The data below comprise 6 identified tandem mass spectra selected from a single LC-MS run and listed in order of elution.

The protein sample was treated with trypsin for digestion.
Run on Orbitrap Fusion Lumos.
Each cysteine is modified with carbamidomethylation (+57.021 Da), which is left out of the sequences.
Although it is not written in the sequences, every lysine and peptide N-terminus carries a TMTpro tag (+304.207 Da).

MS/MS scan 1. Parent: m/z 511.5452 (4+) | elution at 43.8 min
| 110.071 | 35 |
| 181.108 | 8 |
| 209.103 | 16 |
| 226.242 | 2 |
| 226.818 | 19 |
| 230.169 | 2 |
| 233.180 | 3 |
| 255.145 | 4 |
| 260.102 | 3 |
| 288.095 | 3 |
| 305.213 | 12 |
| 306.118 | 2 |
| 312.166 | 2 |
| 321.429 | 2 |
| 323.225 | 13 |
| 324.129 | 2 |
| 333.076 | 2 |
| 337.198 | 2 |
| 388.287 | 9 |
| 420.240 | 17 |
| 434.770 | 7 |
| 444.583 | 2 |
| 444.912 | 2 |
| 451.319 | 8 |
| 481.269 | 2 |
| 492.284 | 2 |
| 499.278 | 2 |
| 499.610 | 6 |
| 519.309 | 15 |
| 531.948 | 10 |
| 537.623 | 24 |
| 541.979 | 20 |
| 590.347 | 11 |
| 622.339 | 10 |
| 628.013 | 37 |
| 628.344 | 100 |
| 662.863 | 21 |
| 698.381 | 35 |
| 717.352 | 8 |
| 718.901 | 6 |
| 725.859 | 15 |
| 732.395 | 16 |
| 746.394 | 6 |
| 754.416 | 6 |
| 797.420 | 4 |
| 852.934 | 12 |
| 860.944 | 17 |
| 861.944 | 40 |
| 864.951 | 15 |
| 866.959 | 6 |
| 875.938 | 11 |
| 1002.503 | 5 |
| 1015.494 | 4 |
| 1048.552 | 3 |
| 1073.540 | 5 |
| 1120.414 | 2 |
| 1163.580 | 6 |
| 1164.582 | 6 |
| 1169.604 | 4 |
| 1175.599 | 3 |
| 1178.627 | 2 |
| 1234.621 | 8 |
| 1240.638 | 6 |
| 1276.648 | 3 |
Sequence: DVATGGRVDRFNK (good, 90%)
Bonds covered: 8 of 12
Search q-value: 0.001
Fragment ions: [(451.319, "y1"), (434.770, "y4^2"), (492.284, "y5^2"), (541.979, "y12^3"), (420.240, "b1"), (519.309, "b2"), (590.347, "b3"), (481.269, "b7^2"), (444.583, "b10^3"), (718.901, "y10-NH3^2"), (754.416, "y11-NH3^2"), (305.213, "cleaved tag")]

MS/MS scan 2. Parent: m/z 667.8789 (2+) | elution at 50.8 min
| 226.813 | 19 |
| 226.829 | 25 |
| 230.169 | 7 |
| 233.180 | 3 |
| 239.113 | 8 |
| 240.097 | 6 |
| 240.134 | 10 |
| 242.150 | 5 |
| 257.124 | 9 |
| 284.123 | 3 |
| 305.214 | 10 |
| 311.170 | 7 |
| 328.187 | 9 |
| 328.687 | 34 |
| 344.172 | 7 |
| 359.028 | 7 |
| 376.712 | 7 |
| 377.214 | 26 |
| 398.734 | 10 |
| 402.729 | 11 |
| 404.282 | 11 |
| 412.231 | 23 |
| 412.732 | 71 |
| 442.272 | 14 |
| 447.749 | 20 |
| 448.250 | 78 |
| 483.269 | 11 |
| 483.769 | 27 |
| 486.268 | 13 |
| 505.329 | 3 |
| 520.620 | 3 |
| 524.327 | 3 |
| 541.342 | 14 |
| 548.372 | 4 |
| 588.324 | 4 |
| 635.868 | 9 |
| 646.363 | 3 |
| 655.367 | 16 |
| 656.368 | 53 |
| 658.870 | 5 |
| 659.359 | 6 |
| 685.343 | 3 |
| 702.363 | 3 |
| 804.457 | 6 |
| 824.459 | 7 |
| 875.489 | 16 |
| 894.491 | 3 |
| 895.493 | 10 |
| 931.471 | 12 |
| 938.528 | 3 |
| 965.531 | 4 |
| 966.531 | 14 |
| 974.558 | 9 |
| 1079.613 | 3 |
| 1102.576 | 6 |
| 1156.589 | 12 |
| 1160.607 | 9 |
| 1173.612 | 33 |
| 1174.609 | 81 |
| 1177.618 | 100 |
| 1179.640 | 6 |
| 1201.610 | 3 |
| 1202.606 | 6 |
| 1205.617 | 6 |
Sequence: VTQNGAVWR (good, 90%)
Bonds covered: 7 of 8
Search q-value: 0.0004
Fragment ions: [(588.324, "y5"), (702.363, "y6"), (931.471, "y8"), (404.282, "b1"), (505.329, "b2"), (804.457, "b5"), (875.489, "b6"), (974.558, "b7"), (344.172, "y2-NH3"), (685.343, "y6-NH3"), (658.870, "precursor-H2O^2"), (659.359, "precursor-NH3^2"), (305.214, "cleaved tag")]

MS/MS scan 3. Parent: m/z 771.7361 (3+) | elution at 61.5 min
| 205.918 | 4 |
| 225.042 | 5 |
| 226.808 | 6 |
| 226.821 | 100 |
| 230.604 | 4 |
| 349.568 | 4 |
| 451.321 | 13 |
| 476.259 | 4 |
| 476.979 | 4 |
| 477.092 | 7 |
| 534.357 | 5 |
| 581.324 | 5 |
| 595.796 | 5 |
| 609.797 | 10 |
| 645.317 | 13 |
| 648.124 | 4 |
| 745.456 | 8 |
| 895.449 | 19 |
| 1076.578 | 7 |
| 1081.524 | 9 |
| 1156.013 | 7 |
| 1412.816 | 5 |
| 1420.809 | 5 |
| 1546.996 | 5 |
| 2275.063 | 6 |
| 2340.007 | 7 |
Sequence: FEQADWHAVQQAM(ox)K (good, 90%)
Bonds covered: 6 of 13
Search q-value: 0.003
Fragment ions: [(451.321, "y1"), (581.324, "b2"), (895.449, "b5"), (1081.524, "b6"), (609.797, "b7^2"), (645.317, "b8^2"), (534.357, "y2-CH4SO")]

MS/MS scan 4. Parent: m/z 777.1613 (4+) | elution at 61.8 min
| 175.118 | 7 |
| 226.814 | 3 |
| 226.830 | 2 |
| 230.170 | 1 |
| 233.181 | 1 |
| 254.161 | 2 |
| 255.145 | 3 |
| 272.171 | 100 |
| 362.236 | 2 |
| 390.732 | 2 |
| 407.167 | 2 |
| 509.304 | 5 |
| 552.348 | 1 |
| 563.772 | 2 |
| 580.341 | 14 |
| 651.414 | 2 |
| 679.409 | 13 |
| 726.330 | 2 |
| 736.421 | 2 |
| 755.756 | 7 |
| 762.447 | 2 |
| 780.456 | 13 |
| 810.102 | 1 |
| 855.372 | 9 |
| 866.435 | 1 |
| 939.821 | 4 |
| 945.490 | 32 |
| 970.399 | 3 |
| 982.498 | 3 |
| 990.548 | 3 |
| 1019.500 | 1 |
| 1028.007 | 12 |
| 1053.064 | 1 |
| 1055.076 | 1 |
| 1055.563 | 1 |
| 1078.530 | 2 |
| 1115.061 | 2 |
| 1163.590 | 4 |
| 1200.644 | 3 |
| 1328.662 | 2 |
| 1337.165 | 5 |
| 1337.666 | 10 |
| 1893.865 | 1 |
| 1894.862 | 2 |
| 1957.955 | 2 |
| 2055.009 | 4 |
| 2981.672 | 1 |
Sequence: GFAVTPPELTKDDERYPGHDPR (firm, 99%)
Bonds covered: 12 of 21
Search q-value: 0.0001
Fragment ions: [(175.118, "y1"), (272.171, "y2"), (563.772, "y9^2"), (1115.061, "y16^2"), (1163.590, "y17^2"), (362.236, "b1"), (509.304, "b2"), (580.341, "b3"), (679.409, "b4"), (780.456, "b5"), (990.548, "b13^2"), (1055.076, "b14^2"), (755.756, "b15^3"), (810.102, "b16^3"), (254.161, "y2-H2O"), (255.145, "y2-NH3"), (762.447, "b5-H2O"), (552.348, "a3"), (651.414, "a4"), (407.167, "int PGHD")]

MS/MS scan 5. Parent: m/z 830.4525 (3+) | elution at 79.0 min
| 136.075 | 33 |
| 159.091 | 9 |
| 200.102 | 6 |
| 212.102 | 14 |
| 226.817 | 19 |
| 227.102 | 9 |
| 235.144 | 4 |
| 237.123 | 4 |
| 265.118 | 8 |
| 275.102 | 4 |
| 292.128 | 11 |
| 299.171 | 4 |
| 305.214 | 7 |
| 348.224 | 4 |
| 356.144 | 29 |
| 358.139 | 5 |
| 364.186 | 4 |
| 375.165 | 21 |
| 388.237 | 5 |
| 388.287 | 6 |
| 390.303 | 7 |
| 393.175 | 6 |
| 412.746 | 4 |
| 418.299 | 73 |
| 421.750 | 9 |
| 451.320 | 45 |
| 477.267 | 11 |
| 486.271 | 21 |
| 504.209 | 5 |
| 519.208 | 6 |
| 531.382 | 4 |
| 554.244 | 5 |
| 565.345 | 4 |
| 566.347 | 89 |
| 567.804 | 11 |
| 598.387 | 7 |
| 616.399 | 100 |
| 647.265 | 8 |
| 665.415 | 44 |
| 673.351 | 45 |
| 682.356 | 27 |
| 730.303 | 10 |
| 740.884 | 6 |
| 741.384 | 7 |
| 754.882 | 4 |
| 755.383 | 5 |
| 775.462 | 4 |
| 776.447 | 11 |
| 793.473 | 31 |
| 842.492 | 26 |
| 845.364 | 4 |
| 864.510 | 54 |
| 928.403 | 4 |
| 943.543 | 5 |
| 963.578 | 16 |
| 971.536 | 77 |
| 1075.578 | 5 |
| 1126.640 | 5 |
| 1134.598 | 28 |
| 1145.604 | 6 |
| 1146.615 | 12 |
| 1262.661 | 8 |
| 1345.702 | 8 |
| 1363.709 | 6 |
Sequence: LPTPEEYQTYVAQVDK (firm, 99%)
Bonds covered: 13 of 15
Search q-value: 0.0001
Fragment ions: [(451.320, "y1"), (566.347, "y2"), (665.415, "y3"), (793.473, "y4"), (864.510, "y5"), (963.578, "y6"), (1126.640, "y7"), (418.299, "b1"), (616.399, "b3"), (842.492, "b5"), (971.536, "b6"), (1134.598, "b7"), (1262.661, "b8"), (1363.709, "b9"), (775.462, "y4-H2O"), (776.447, "y4-NH3"), (388.237, "y4-H2O^2"), (598.387, "b3-H2O"), (1345.702, "b9-H2O"), (390.303, "a1"), (943.543, "a6"), (200.102, "int AQ"), (227.102, "int PE"), (237.123, "int TY-CO"), (265.118, "int TY"), (292.128, "int YQ"), (299.171, "int VAQ"), (356.144, "int PEE"), (364.186, "int TYV"), (375.165, "int YQT-H2O"), (393.175, "int YQT"), (519.208, "int PEEY"), (554.244, "int PTPEE"), (647.265, "int PEEYQ"), (136.075, "Y immonium"), (305.214, "cleaved tag")]

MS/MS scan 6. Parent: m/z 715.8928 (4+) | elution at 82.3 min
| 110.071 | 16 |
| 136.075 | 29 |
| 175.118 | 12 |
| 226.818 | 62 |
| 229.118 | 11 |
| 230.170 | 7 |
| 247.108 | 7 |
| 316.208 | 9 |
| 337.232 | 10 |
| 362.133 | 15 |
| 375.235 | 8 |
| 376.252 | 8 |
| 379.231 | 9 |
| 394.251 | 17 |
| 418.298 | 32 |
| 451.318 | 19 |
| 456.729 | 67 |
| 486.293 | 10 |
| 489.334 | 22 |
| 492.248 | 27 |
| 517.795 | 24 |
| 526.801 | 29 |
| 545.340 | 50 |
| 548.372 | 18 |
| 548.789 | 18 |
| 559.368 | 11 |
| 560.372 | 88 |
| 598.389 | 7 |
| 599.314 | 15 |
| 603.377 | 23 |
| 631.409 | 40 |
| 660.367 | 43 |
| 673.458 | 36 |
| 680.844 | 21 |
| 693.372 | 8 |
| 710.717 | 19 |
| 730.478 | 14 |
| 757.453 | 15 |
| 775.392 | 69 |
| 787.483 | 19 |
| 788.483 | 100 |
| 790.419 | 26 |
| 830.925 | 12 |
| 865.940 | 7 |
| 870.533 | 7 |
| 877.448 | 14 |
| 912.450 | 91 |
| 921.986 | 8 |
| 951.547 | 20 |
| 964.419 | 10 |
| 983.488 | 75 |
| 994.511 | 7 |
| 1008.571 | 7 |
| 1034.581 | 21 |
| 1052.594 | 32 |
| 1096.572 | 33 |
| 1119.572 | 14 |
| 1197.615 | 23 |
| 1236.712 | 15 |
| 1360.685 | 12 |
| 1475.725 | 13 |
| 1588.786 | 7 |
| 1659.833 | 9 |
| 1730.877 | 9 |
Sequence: AIAAVGAENIATNQIELSPYLQNR (good, 90%)
Bonds covered: 10 of 23
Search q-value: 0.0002
Fragment ions: [(175.118, "y1"), (693.372, "y5"), (790.419, "y6"), (877.448, "y7"), (1119.572, "y9"), (376.252, "b1"), (489.334, "b2"), (560.372, "b3"), (631.409, "b4"), (730.478, "b5"), (136.075, "Y immonium")]
Probable co-eluting peptide: IAAIDYTLAHDDGISLR, charge 3, m/z 716.72; its peaks: y3 375.235, y5 545.340, y6 660.367, b4 673.458, y7 775.392, b5 788.483, y8 912.450, b6 951.547, y9 983.488, b7 1052.594, y10 1096.572, y11 1197.615, b9 1236.712, y12 1360.685, y14 1588.786, y15 1659.833, y16 1730.877